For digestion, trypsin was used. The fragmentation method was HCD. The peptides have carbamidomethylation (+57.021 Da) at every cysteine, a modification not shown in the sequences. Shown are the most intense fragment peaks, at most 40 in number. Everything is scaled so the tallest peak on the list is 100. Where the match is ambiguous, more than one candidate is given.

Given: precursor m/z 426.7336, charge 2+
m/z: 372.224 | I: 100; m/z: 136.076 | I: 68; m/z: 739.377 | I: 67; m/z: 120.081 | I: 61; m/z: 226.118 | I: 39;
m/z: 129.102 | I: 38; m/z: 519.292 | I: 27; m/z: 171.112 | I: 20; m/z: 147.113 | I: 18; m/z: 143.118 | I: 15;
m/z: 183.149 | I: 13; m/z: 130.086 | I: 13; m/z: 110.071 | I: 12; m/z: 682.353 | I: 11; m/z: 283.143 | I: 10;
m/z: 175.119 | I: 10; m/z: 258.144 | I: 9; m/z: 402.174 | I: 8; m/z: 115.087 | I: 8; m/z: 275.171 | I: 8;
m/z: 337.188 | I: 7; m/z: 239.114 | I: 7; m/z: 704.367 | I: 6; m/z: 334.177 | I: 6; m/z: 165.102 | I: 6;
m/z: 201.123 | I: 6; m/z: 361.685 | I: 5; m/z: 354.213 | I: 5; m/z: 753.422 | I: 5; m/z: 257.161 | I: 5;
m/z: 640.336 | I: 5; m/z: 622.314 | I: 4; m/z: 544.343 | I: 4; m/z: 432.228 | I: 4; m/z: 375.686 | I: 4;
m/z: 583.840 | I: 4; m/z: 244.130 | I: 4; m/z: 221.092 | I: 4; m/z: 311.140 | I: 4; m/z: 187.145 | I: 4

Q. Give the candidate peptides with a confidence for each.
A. LGYFPQK
How sure: secure

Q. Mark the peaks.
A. y1 147.113, y2 275.171, y3 372.224, y4 519.292, y5 682.353, y6 739.377, b2 171.112, b3 334.177, y1-H2O 129.102, y1-NH3 130.086, y2-H2O 257.161, y2-NH3 258.144, y3-H2O 354.213, a2 143.118, internal GY 221.092, internal PQ 226.118, internal YF-CO 283.143, internal YF 311.140, imm F 120.081, imm Y 136.076

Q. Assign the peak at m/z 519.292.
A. The ion at m/z 519.292 is y4, corresponding to the last 4 residues (FPQK), charge 1+.